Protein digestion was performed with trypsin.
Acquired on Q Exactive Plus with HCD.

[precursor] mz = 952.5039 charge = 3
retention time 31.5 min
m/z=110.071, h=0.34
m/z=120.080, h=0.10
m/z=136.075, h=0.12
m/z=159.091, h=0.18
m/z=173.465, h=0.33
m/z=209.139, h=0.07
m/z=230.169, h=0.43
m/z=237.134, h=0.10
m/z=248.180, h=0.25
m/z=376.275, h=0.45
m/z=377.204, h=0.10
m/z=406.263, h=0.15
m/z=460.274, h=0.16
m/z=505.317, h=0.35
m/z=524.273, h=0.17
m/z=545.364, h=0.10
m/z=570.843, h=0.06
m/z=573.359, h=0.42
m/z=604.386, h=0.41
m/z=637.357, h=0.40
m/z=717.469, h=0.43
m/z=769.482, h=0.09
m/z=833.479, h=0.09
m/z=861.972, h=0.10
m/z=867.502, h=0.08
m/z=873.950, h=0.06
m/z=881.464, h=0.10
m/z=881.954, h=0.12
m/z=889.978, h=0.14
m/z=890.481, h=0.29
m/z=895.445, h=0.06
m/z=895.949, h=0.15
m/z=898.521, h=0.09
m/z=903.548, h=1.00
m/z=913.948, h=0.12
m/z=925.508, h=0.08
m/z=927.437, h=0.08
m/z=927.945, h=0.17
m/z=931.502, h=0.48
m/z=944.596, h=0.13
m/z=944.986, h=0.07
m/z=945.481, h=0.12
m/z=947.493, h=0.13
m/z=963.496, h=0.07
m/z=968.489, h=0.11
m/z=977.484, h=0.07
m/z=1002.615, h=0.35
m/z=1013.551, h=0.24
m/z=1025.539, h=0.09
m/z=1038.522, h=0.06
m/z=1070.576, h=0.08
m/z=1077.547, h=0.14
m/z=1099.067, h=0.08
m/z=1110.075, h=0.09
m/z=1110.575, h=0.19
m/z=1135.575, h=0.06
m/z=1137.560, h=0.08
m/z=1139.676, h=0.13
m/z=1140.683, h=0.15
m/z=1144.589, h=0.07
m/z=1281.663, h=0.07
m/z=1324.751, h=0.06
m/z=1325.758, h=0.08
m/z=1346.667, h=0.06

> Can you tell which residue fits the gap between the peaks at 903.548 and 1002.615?
It works out to 99.067, which fits valine (V) (residue mass 99.068).

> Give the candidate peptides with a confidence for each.
(tmt)-M(ox)FIPVEDGPGGWGQHVWLVEK(tmt)
Confidence: 0.99
Competing matches: none found

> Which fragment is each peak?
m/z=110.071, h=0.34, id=immonium H
m/z=120.080, h=0.10, id=immonium F
m/z=136.075, h=0.12, id=?
m/z=159.091, h=0.18, id=immonium W
m/z=173.465, h=0.33, id=?
m/z=209.139, h=0.07, id=internal-HV-CO
m/z=230.169, h=0.43, id=intact tag
m/z=237.134, h=0.10, id=internal-HV
m/z=248.180, h=0.25, id=?
m/z=376.275, h=0.45, id=y1+
m/z=377.204, h=0.10, id=b1+
m/z=406.263, h=0.15, id=?
m/z=460.274, h=0.16, id=b2-CH4SO+
m/z=505.317, h=0.35, id=y2+
m/z=524.273, h=0.17, id=b2+
m/z=545.364, h=0.10, id=?
m/z=570.843, h=0.06, id=?
m/z=573.359, h=0.42, id=b3-CH4SO+
m/z=604.386, h=0.41, id=y3+
m/z=637.357, h=0.40, id=b3+
m/z=717.469, h=0.43, id=y4+
m/z=769.482, h=0.09, id=b5-CH4SO+
m/z=833.479, h=0.09, id=b5+
m/z=861.972, h=0.10, id=?
m/z=867.502, h=0.08, id=?
m/z=873.950, h=0.06, id=?
m/z=881.464, h=0.10, id=y14-NH3++
m/z=881.954, h=0.12, id=?
m/z=889.978, h=0.14, id=y14++
m/z=890.481, h=0.29, id=?
m/z=895.445, h=0.06, id=?
m/z=895.949, h=0.15, id=?
m/z=898.521, h=0.09, id=b6-CH4SO+
m/z=903.548, h=1.00, id=y5+
m/z=913.948, h=0.12, id=?
m/z=925.508, h=0.08, id=?
m/z=927.437, h=0.08, id=b15++
m/z=927.945, h=0.17, id=b15++ 13C
m/z=931.502, h=0.48, id=?
m/z=944.596, h=0.13, id=?
m/z=944.986, h=0.07, id=?
m/z=945.481, h=0.12, id=?
m/z=947.493, h=0.13, id=y15++
m/z=963.496, h=0.07, id=?
m/z=968.489, h=0.11, id=?
m/z=977.484, h=0.07, id=?
m/z=1002.615, h=0.35, id=y6+
m/z=1013.551, h=0.24, id=b7-CH4SO+
m/z=1025.539, h=0.09, id=?
m/z=1038.522, h=0.06, id=?
m/z=1070.576, h=0.08, id=b8-CH4SO+
m/z=1077.547, h=0.14, id=b7+
m/z=1099.067, h=0.08, id=?
m/z=1110.075, h=0.09, id=y18++
m/z=1110.575, h=0.19, id=y18++ 13C
m/z=1135.575, h=0.06, id=?
m/z=1137.560, h=0.08, id=?
m/z=1139.676, h=0.13, id=y7+
m/z=1140.683, h=0.15, id=y7+ 13C
m/z=1144.589, h=0.07, id=?
m/z=1281.663, h=0.07, id=b11-CH4SO+
m/z=1324.751, h=0.06, id=y9+
m/z=1325.758, h=0.08, id=y9+ 13C
m/z=1346.667, h=0.06, id=?

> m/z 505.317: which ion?
The peak at m/z 505.317 comes from y2+, that is, the last 2 residues (EK), charge 1+.